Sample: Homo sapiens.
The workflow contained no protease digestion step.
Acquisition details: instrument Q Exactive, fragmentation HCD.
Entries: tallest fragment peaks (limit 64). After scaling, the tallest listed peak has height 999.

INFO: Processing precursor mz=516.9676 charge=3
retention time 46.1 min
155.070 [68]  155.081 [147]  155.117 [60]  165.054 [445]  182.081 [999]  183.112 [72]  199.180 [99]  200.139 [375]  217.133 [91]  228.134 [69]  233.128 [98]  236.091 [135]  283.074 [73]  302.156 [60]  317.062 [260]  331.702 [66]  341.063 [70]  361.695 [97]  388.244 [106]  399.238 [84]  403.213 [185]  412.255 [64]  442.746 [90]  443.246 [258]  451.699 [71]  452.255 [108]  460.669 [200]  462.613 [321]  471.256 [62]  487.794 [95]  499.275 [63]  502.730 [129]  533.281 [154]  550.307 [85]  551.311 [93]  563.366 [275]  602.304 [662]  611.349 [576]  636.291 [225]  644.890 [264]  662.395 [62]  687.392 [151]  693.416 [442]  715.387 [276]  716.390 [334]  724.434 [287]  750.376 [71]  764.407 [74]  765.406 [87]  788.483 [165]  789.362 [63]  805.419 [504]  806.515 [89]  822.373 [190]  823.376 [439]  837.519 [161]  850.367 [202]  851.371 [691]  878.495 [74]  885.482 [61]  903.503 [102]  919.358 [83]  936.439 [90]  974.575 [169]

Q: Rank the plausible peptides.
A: YPSKVHILPRPLE
Confidence: almost certain
Could also be: none close

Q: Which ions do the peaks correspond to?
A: 233.128 [a2], 462.613 [y12^3+], 487.794 [y8^2+], 611.349 [y5], 693.416 [y12^2+], 724.434 [y6], 837.519 [y7], 974.575 [y8]